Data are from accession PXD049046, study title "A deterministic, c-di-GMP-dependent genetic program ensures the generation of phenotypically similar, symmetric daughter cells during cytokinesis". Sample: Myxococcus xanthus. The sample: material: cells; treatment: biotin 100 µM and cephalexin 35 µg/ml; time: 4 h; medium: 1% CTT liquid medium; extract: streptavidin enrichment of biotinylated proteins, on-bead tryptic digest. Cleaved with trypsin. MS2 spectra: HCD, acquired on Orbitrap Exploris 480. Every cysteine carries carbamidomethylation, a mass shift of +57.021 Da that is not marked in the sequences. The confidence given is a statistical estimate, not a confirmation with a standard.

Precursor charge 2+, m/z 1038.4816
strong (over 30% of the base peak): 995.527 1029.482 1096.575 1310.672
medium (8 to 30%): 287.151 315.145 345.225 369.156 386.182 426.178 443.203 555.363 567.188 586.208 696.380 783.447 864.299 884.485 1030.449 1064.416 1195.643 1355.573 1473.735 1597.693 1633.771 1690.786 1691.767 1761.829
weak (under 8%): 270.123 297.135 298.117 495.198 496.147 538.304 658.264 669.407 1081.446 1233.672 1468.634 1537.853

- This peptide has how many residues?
  Number of residues: 18.

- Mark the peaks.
  345.225 -> y3, 555.363 -> y5, 669.407 -> y6, 783.447 -> y7, 995.527 -> y9, 1096.575 -> y10, 1195.643 -> y11, 1310.672 -> y12, 1473.735 -> y13, 1633.771 -> y14, 1690.786 -> y15, 1761.829 -> y16, 315.145 -> b2, 386.182 -> b3, 443.203 -> b4, 1081.446 -> b9, 297.135 -> b2-H2O, 298.117 -> b2-NH3, 369.156 -> b3-NH3, 426.178 -> b4-NH3, 586.208 -> b5-NH3, 864.299 -> b7-NH3, 1064.416 -> b9-NH3, 287.151 -> a2, 1029.482 -> prec-H2O^2, 496.147 -> int. GCYD

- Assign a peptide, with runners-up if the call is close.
  1. QWAGCYDVTPDNNPILGR	0.99

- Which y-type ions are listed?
  y3, y5, y6, y7, y9, y10, y11, y12, y13, y14, y15 and y16.